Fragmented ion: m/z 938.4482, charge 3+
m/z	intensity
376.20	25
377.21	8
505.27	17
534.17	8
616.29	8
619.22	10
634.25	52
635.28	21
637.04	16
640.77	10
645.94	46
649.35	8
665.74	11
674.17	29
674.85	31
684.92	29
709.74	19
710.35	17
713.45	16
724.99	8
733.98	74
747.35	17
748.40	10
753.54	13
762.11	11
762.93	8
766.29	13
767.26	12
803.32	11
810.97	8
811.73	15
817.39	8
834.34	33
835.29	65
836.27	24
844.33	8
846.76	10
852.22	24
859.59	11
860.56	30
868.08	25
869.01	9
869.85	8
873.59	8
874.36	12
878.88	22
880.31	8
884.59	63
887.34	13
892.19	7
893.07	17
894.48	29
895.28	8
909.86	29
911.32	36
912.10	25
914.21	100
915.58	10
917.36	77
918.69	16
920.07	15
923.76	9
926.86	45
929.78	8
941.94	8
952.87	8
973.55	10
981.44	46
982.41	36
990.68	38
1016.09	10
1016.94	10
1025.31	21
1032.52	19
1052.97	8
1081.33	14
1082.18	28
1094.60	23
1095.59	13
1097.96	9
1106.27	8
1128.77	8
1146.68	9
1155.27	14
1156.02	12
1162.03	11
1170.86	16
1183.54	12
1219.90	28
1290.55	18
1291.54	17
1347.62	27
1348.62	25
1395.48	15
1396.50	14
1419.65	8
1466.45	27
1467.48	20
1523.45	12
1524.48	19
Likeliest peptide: (tmt)-QM(ox)NM(ox)S(ph)PPPGNAGPVIM(ox)SIEEK(tmt) (99%)
Mods: a TMT 6/10/11-plex tag on the N-terminus, oxidation on M2, oxidation on M4, phosphorylation on S5, oxidation on M16 and a TMT 6/10/11-plex tag on K21
Calculated monoisotopic mass: 2812.3252 Da
Cleavages seen: 15 of 20
Source protein: Polyadenylate-binding protein 2 (PABPN1, Q86U42)
Location: 146-166
Organism: Homo sapiens
Order not fixed by the main ion series: Q1-N3, S5-P6, P8-N10
Marked peaks: 376.20 is y1; 377.21 is y1 M+1; 505.27 is y2; 616.29 is y3-H2O; 619.22 is b3; 634.25 is y3; 635.28 is y3 M+1; 645.94 is y9++; 649.35 is b10-H3PO4++; 674.85 is y10++; 684.92 is b11-H3PO4++; 709.74 is y11++; 713.45 is b12-H3PO4++; 733.98 is b11++; 747.35 is y4; 748.40 is y4 M+1; 766.29 is b4; 810.97 is b13++; 817.39 is y5-NH3; 834.34 is y5; 835.29 is b5-H3PO4; 836.27 is b5-H3PO4 M+1; 844.33 is y14++; 860.56 is b14++; 868.08 is b15-H3PO4++; 892.19 is y15++; 917.36 is b15++; 941.94 is b16-H3PO4++; 981.44 is y6; 982.41 is y6 M+1; 990.68 is b16++; 1094.60 is y7; 1095.59 is y7 M+1; 1097.96 is y18++; 1155.27 is y19++ or b19++; 1183.54 is b9-H3PO4; 1290.55 is y9; 1291.54 is y9 M+1; 1347.62 is y10; 1348.62 is y10 M+1; 1395.48 is b10; 1396.50 is b10 M+1; 1466.45 is b11; 1467.48 is b11 M+1; 1523.45 is b12

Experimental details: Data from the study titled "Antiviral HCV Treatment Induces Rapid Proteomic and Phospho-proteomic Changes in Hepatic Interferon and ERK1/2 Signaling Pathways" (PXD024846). The sample derives from Homo sapiens. Sample conditions: material: liver biopsy; clinical group: chronic hepatitis C virus infection; treatment: before and after direct-acting antiviral therapy mixed in TMT plex. The mass spectrometer was Orbitrap Fusion. Expect fragment mass errors of up to 0.5 m/z.